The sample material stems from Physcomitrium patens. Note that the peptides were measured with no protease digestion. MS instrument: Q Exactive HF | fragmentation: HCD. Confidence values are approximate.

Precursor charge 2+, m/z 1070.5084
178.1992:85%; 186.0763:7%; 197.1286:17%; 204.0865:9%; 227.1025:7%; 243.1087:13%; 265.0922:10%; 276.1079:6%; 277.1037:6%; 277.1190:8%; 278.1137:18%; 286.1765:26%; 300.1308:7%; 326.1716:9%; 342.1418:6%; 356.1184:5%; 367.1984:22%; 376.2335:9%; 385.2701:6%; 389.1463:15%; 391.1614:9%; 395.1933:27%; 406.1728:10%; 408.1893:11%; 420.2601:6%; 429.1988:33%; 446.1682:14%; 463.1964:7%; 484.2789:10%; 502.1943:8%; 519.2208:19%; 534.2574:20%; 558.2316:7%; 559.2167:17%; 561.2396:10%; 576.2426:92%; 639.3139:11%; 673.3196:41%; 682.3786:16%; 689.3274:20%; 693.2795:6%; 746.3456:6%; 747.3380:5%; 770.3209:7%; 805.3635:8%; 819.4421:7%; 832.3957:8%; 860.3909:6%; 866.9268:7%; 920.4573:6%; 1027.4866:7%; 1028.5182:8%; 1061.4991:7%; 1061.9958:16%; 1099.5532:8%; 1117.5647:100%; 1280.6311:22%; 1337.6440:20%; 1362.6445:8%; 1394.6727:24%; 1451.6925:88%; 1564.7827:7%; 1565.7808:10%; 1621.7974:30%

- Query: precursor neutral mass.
  Take the m/z, subtract 1.00728, multiply what remains by 2, and you get 2139.002 Da.

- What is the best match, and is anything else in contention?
  [Acetyl]-AYNQGLGGGYPNSHPTPTPVA (0.99)

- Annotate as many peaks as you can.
  286.1765 [y(3) +PVA] | 484.2789 [y(5) +PT] | 682.3786 [y(7) +PT] | 819.4421 [y(8) +H] | 1117.5647 [y(11) +PNS] | 1280.6311 [y(12) +Y] | 1337.6440 [y(13) +G] | 1394.6727 [y(14) +G] | 1451.6925 [y(15) +G] | 1564.7827 [y(16) +L] | 1621.7974 [y(17) +G] | 277.1190 [b(2) +[Acetyl]-AY] | 391.1614 [b(3) +N] | 519.2208 [b(4) +Q] | 576.2426 [b(5) +G] | 689.3274 [b(6) +L] | 746.3456 [b(7) +G] | 860.3909 [b(9) +GG] | 1099.5532 [y(11)-H2O] | 866.9268 [y(18)-NH3++] | 502.1943 [b(4)-NH3] | 558.2316 [b(5)-H2O] | 559.2167 [b(5)-NH3] | 832.3957 [a(9)] | 1061.4991 [precursor-H2O++] | 1061.9958 [precursor-NH3++] | 197.1286 [int. PV] | 243.1087 [int. NQ] | 278.1137 [int. YN] | 300.1308 [int. NQG] | 406.1728 [int. YNQ] | 463.1964 [int. YNQG] | 1565.7808 [y(16) isotope]

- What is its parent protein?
  Tubby C-terminal domain-containing protein (LOC112290010, A9T2I3), residues 2 to 22.

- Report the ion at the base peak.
  Ion y(11) is the peak at m/z 1117.5647: the last 11 residues (PNSHPTPTPVA), charge 1+.

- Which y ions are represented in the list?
  y3, y5, y7, y8, y11, y12, y13, y14, y15, y16 and y17.